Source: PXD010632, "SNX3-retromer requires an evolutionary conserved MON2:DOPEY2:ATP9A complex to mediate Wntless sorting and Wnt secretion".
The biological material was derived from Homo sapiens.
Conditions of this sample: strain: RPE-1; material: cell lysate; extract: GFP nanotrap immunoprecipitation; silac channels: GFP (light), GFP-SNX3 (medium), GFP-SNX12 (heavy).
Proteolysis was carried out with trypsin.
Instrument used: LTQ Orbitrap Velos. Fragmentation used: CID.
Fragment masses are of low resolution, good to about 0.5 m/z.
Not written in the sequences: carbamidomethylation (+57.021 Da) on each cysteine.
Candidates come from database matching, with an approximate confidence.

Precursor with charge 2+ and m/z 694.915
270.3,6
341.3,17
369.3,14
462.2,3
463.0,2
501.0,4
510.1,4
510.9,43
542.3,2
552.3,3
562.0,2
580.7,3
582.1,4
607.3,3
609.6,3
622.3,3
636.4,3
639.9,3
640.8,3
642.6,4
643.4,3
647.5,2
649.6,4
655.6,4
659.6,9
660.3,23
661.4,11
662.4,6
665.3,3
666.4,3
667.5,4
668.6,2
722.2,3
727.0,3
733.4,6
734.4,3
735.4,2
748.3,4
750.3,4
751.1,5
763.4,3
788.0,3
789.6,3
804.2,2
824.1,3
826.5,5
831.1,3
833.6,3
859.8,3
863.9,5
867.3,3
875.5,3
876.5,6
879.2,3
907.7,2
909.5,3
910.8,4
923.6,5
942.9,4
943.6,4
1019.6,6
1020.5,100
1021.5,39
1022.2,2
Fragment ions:
826.5  y6
923.6  y7 +P
1020.5  y8 +P
510.9  y8^2
270.3  b3 +VLG
369.3  b4 +V
660.3  b7 +PPP
341.3  y2 or a4
661.4  b7 13C
1021.5  y8 13C
Rank 1: VLGVPPPQIFWK(+8)
Confidence: firm, 98%
Molecular formula: C64[13C]6H105N13[15N]2O14
Explained intensity: 58%
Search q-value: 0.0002
Protein match: Palladin (PALLD, Q8WX93)
Position in protein: 1257-1268
Order not fixed by the main ion series: V1-G3, Q8-K12